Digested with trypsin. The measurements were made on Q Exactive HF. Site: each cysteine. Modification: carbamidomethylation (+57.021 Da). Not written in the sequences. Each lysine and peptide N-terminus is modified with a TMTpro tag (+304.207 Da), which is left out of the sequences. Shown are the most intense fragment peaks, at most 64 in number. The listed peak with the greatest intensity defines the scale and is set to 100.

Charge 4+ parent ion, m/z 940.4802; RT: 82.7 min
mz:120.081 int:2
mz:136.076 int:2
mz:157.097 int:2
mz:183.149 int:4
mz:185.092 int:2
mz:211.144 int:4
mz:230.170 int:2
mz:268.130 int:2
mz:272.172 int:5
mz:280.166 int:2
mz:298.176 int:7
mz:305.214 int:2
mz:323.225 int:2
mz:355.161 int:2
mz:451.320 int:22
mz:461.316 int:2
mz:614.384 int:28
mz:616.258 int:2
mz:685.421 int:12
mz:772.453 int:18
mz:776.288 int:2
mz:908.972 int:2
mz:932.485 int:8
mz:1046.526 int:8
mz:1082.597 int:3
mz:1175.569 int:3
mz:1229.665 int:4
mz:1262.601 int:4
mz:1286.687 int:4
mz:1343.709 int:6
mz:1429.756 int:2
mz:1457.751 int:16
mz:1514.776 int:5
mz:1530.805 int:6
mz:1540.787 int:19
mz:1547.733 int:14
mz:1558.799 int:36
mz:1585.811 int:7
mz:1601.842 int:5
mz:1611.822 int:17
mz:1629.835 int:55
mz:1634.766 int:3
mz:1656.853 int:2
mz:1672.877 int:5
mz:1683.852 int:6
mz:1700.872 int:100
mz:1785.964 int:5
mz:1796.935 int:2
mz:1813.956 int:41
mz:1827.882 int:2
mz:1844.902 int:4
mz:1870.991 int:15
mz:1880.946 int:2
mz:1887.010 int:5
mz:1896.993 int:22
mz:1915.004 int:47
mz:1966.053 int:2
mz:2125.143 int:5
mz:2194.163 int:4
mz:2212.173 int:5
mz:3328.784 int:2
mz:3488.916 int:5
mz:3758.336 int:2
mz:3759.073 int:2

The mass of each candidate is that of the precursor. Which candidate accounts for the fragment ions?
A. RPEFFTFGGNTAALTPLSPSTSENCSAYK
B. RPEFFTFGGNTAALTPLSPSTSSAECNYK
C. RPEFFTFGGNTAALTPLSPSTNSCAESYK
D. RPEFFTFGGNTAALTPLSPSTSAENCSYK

Which one? A, RPEFFTFGGNTAALTPLSPSTSENCSAYK. Compare the matched b and y ions: 24 for A, 20 for B, 19 for C and 20 for D.

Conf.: firm
Peak annotations:
451.320: y1
614.384: y2
685.421: y3
772.453: y4
932.485: y5
1046.526: y6
1175.569: y7
1262.601: y8
1547.733: y11
1634.766: y12
1844.902: y14
461.316: b1
1082.597: b6
1229.665: b7
1286.687: b8
1343.709: b9
1457.751: b10
1558.799: b11
1629.835: b12
1700.872: b13
1813.956: b14
1915.004: b15
2125.143: b17
2212.173: b18
1827.882: y14-17
1540.787: b11-18
1611.822: b12-18
1683.852: b13-17
1796.935: b14-17
1896.993: b15-18
2194.163: b18-18
1429.756: a10
1530.805: a11
1601.842: a12
1672.877: a13
1785.964: a14
1887.010: a15
157.097: int SP-28
183.149: int PL-28
185.092: int SP
211.144: int PL
280.166: int PLS-18
298.176: int PLS
616.258: int PSTSEN
120.081: F immonium
136.076: Y immonium
305.214: tag ion